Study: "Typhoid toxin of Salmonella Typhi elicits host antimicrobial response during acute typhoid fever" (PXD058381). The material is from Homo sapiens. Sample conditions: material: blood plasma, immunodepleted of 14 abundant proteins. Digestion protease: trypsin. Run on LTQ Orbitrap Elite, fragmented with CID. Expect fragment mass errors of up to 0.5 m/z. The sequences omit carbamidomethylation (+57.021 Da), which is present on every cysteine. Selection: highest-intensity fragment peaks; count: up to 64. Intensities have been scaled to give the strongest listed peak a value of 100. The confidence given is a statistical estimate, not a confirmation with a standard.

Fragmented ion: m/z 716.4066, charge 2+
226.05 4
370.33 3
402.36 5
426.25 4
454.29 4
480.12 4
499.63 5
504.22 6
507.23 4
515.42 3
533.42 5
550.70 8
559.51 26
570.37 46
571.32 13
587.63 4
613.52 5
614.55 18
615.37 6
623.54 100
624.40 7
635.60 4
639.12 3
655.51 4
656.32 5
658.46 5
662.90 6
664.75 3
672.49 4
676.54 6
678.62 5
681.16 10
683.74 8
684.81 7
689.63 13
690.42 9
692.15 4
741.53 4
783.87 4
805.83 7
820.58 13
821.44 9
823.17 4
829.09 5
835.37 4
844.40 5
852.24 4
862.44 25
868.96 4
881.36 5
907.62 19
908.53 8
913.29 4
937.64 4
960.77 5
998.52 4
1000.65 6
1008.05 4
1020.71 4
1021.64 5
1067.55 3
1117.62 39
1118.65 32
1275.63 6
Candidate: ADKPLSIHPQGIR
Confidence: 99%
Could also be: nothing close
Modifications: none
Formula: C63H106N20O18
Theoretical neutral mass: 1430.7994 Da
Bonds covered: 7 of 12
Order taken from the database: I7-H8, P9-R13
What each peak is:
- 570.37: y5
- 820.58: y7
- 907.62: y8
- 454.29: y8++
- 1020.71: y9
- 1117.62: y10
- 559.51: y10++
- 623.54: y11++
- 681.16: y12++
- 862.44: b8
- 614.55: y11-H2O++
- 507.23: b5-H2O
- 844.40: b8-H2O
- 571.32: y5 iso1
- 821.44: y7 iso1
- 908.53: y8 iso1
- 1118.65: y10 iso1